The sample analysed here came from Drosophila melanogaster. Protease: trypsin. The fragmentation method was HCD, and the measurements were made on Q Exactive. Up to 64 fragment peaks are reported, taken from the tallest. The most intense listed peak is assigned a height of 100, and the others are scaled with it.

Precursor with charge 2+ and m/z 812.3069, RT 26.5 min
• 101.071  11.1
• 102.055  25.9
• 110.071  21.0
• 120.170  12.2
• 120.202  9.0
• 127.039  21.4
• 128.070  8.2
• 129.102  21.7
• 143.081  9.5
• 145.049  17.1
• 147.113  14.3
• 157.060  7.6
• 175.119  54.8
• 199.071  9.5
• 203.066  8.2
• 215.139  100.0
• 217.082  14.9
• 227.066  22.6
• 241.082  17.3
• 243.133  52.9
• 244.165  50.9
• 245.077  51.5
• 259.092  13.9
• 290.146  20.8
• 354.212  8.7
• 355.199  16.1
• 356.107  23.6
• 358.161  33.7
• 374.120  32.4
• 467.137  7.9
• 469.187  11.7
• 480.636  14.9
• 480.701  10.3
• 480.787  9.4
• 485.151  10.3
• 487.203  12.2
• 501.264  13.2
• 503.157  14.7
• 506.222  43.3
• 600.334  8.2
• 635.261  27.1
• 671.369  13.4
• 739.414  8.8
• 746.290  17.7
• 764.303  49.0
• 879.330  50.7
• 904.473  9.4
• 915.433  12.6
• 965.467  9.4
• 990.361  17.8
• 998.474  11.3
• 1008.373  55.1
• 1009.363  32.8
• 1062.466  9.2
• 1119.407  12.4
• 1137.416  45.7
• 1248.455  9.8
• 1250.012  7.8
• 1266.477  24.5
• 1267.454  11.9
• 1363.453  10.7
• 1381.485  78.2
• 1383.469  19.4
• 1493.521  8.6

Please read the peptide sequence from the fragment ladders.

Precursor record: m/z 812.3069 | charge 2+ | neutral mass 1622.599 Da.

y ladder from the C-terminus, baseline water + proton = 19.018:
y1 175.119: +156.101 = R
y2 290.146: +115.027 = D
y4 506.222: +216.076 = maybe C + L/I, or D + T, or E + S; order not shown
y5 635.261: +129.039 = E
y6 764.303: +129.042 = E
y7 879.330: +115.027 = D
y8 1008.373: +129.043 = E
y9 1137.416: +129.043 = E
y11 1381.485: +244.069 = maybe D + E, or M(+15.99) + P; order not shown
Delta mass, final y ion to intact peptide (MH+): 242.12 = maybe E + L/I, or K + N; order not shown

Here is the b series, read from the N-terminus and starting from a proton (1.007):
b2 243.133: +242.126 = maybe E + L/I, or K + N; order not shown
b3 358.161: +115.028 = D
b4 487.203: +129.042 = E

Result: [242.126 Da]DEEEDEE[216.076 Da]DR, incomplete where a mass is shown.

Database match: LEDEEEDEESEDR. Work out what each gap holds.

LE accounts for the 242.126 gap (calc. 242.127).
SE accounts for the 216.076 gap (calc. 216.075).
Calculated mass 1622.607 Da; observed 1622.599 Da.

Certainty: confident, 99%
What each peak is: y1 175.12 | y2 290.15 | y4 506.22 | y5 635.26 | y6 764.30 | y7 879.33 | y8 1008.37 | y9 1137.42 | y11 1381.49 | b2 243.13 | b3 358.16 | b4 487.20 | y6-H2O 746.29 | y8-H2O 990.36 | y9-H2O 1119.41 | y10-H2O 1248.46 | b4-H2O 469.19 | a2 215.14 | int ES-H2O 199.07 | int ES 217.08 | int ED-H2O 227.07 | int EE-H2O 241.08 | int ED 245.08 | int EE 259.09 | int EDE-H2O 356.11 | int EDE 374.12 | int EDEE 503.16 | immonium E 102.06